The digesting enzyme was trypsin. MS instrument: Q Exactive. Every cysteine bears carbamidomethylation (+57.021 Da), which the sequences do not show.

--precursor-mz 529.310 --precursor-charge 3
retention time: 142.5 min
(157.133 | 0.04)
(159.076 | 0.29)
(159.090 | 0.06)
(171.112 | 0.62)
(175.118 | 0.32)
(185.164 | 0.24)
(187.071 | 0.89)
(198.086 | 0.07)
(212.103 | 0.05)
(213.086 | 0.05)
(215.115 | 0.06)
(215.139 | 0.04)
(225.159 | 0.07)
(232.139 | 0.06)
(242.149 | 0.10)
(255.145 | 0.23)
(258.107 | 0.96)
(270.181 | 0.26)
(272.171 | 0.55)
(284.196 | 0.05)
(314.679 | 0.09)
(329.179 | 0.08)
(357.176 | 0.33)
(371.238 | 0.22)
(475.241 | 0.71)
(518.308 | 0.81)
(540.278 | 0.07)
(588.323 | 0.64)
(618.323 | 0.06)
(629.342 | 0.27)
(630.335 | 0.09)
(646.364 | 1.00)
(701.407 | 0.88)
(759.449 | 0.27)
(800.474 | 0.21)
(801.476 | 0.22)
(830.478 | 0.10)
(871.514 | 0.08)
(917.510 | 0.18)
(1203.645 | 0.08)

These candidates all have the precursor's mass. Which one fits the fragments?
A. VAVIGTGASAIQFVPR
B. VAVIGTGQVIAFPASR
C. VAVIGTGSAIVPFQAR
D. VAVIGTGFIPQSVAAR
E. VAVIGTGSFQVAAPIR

Option A.

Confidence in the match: high
Peaks accounted for: 159.076: int GT, 171.112: b2, 175.118: y1, 242.149: int IQ, 255.145: y2-NH3, 270.181: b3, 272.171: y2, 284.196: int AVI, 329.179: int IGTG, 371.238: y3, 518.308: y4, 629.342: y5-NH3, 646.364: y5, 759.449: y6, 830.478: y7, 917.510: y8, 1203.645: y12
Another precursor seems to contribute: DAAVLLGWGR (2+, m/z 529.29): 187.071: b2, 232.139: y2, 258.107: b3, 357.176: b4, 475.241: y4, 588.323: y5, 701.407: y6, 800.474: y7, 871.514: y8